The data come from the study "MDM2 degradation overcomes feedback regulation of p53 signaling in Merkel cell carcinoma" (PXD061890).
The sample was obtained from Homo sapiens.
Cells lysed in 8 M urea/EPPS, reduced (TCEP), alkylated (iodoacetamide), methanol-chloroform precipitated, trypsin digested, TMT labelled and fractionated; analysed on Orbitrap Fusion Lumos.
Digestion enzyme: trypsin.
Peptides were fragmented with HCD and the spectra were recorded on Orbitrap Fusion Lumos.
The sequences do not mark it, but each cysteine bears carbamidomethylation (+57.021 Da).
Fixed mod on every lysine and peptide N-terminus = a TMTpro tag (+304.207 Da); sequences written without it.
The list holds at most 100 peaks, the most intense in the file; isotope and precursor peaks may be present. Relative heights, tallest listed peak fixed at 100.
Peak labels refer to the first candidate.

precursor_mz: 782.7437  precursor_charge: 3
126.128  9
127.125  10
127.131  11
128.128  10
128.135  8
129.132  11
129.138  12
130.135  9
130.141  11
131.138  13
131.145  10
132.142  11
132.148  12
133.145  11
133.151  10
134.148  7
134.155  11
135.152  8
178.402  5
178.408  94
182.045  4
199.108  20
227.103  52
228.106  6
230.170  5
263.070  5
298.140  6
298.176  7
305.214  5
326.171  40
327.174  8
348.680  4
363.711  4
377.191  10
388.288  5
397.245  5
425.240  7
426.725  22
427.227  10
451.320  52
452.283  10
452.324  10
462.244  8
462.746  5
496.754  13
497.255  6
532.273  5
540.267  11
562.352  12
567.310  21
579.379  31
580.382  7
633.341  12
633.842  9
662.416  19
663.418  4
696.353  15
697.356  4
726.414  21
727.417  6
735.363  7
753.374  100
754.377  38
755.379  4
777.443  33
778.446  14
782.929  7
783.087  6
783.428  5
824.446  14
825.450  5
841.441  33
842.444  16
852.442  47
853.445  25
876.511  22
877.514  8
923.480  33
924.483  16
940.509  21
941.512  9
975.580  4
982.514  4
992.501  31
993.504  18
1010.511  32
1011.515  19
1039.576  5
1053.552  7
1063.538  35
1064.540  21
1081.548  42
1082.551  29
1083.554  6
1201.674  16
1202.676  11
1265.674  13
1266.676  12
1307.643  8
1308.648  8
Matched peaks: reporter ion at 126.128; reporter ion at 127.125; reporter ion at 127.131; reporter ion at 128.128; reporter ion at 128.135; reporter ion at 129.132; reporter ion at 129.138; reporter ion at 130.135; reporter ion at 130.141; reporter ion at 131.138; reporter ion at 131.145; reporter ion at 132.142; reporter ion at 132.148; reporter ion at 133.145; reporter ion at 133.151; reporter ion at 134.148; reporter ion at 134.155; reporter ion at 135.152; internal-PE-CO at 199.108; internal-PE at 227.103; internal-PE isotope at 228.106; internal-DM(+15.99) at 263.070; internal-APE at 298.140; intact tag at 305.214; internal-PEV at 326.171; internal-PEV isotope at 327.174; y3^2+ at 363.711; internal-PEVV at 425.240; y1 at 451.320; b1 at 452.283; y1 isotope at 452.324; y5-NH3^2+ at 462.244; y5-NH3^2+ isotope at 462.746; internal-PEVVD at 540.267; y2-NH3 at 562.352; b2 at 567.310; y2 at 579.379; y2 isotope at 580.382; y8^2+ at 633.341; y8^2+ isotope at 633.842; y3-CH4SO at 662.416; y3-CH4SO isotope at 663.418; b3 at 696.353; b3 isotope at 697.356; y3 at 726.414; y3 isotope at 727.417; b4-H2O at 735.363; b4 at 753.374; b4 isotope at 754.377; b4 2nd isotope at 755.379; y4-CH4SO at 777.443; y4-CH4SO isotope at 778.446; a5 at 824.446; a5 isotope at 825.450; y4 at 841.441; y4 isotope at 842.444; b5 at 852.442; b5 isotope at 853.445; y5-CH4SO at 876.511; y5-CH4SO isotope at 877.514; b6 at 923.480; b6 isotope at 924.483; y5 at 940.509; y5 isotope at 941.512; y6-CH4SO at 975.580; a7 at 982.514; b7-H2O at 992.501; b7-H2O isotope at 993.504; b7 at 1010.511; b7 isotope at 1011.515; y6 at 1039.576; a8 at 1053.552; b8-H2O at 1063.538; b8-H2O isotope at 1064.540; b8 at 1081.548; b8 isotope at 1082.551; b8 2nd isotope at 1083.554; y8-CH4SO at 1201.674; y8-CH4SO isotope at 1202.676; y8 at 1265.674; y8 isotope at 1266.676; b10 at 1307.643; b10 isotope at 1308.648
Call: FDEGVASAPEVVDM(+15.99)QK
Conf.: 99%
Other contenders: none
Elemental formula: C90[13C]14H166N20[15N]4O34S
Theoretical neutral mass: 2345.2070 Da
Mass error: +1.0 ppm
Explained intensity: 86%
Backbone bonds with an ion: 14 of 15
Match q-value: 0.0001
Organism: Homo sapiens
Stretches of unproven order: P9-E10